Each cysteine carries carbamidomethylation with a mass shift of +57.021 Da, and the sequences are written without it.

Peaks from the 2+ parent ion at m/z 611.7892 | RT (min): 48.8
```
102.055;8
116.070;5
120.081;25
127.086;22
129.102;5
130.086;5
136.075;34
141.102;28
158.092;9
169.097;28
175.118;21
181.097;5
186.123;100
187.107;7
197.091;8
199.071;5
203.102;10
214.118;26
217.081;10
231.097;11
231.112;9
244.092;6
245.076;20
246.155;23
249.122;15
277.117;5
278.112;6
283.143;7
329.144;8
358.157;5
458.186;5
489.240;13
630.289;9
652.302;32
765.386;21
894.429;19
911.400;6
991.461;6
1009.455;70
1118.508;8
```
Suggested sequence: NVDELYNEAR, 0.99
Mods: none
Calculated monoisotopic mass: 1221.5626 Da
Intensity explained: 67%
Bond coverage: 7 of 9
Source protein: Succinate--CoA ligase [ADP-forming] subunit beta, mitochondrial (bma-suca-1, A0A0K0JDI4)
Location: 49-58
Fragment matches:
```
102.055;8 [imm E]
116.070;5 [?]
120.081;25 [?]
127.086;22 [?]
129.102;5 [?]
130.086;5 [?]
136.075;34 [imm Y]
141.102;28 [?]
158.092;9 [y1-17]
169.097;28 [?]
175.118;21 [y1]
181.097;5 [?]
186.123;100 [a2]
187.107;7 [?]
197.091;8 [b2-17]
199.071;5 [?]
203.102;10 [?]
214.118;26 [b2]
217.081;10 [internal DE-28]
231.097;11 [?]
231.112;9 [?]
244.092;6 [internal NE]
245.076;20 [internal DE]
246.155;23 [y2]
249.122;15 [?]
277.117;5 [?]
278.112;6 [internal YN]
283.143;7 [?]
329.144;8 [b3]
358.157;5 [internal DEL]
458.186;5 [b4]
489.240;13 [y4]
630.289;9 [?]
652.302;32 [y5]
765.386;21 [y6]
894.429;19 [y7]
911.400;6 [?]
991.461;6 [?]
1009.455;70 [y8]
1118.508;8 [?]
```

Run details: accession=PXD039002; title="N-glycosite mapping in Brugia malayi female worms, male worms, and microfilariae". Derived from Brugia malayi. Peptides were generated by digestion with trypsin. These are HCD spectra acquired on Q Exactive.